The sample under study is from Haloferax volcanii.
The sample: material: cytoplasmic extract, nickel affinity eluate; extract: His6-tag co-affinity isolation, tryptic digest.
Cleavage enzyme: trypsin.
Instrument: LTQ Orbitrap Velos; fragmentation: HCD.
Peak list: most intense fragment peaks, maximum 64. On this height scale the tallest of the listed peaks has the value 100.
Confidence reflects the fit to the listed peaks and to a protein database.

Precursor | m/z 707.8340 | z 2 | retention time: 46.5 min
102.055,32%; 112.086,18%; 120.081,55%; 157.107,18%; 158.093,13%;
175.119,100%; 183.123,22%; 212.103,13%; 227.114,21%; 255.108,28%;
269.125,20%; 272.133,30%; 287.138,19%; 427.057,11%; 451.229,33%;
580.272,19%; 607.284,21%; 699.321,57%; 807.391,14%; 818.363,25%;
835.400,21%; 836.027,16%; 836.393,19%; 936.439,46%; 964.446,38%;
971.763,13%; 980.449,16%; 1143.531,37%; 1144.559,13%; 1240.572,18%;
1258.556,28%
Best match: RDYATVEEFER
Confidence: 0.99
Modifications: none
Theoretical neutral mass: 1413.6525 Da
Error: +0.7 ppm
Matched intensity: 76%
Bond coverage: 6 of 10
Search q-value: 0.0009
Neutral mass: 1413.653 Da
Peptide ends: one end was not made by the enzyme
Order taken from the database: Y3-T5, V6-E7, F9-E10
Fragment matches: 175.119 y1, 699.321 prec-NH3(2+), 120.081 Imm-F, 936.439 a8, 964.446 b8, 1143.531 y9, 451.229 y3, 102.055 Imm-E, 272.133 b2, 1258.556 y10, 255.108 b2-NH3, 818.363 b7-NH3, 835.400 b7, 607.284 b5, 287.138 y2-NH3, 580.272 y4, 157.107 y1-H2O, 112.086 Imm-R-NH3, 158.093 y1-NH3